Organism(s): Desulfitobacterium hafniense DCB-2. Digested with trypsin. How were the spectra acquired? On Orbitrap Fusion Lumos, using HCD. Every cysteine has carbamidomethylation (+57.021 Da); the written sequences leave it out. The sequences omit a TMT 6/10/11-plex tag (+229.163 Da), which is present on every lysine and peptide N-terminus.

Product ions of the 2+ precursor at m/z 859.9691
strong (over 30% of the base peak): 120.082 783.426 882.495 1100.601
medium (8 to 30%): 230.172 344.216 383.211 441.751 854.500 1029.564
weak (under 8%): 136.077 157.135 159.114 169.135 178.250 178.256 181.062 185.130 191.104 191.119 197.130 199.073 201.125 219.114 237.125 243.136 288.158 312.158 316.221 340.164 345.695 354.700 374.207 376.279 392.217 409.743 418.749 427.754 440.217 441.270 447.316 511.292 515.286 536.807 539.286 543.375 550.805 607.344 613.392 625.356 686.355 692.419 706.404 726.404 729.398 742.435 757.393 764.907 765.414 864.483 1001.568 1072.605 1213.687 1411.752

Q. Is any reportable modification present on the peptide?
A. No modifications to list.

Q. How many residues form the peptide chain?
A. 15 amino acid residues.

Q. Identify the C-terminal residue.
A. It is alanine (A).

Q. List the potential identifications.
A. NPPSTGVFALESVTA (very high, 99%)

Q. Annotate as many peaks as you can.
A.
120.082	immonium F
157.135	int. AL-28
185.130	int. AL
191.104	y2
191.119	int. FA-28
201.125	int. VT
219.114	int. FA
230.172	cleaved tag
243.136	int. LE
288.158	int. SVT
316.221	a1
344.216	b1
440.217	int. PPSTG
441.270	b2
539.286	int. PPSTGV
607.344	b4-18
625.356	b4
726.404	b5
765.414	b6-18
783.426	b6
854.500	a7
864.483	b7-18
882.495	b7
1001.568	a8
1029.564	b8
1072.605	a9
1100.601	b9
1213.687	b10
1411.752	b12-18

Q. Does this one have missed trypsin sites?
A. No, none.

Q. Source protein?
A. Putative cell wall binding repeat 2-containing protein (Dhaf_4483, B8FWI6), residues 303 to 317.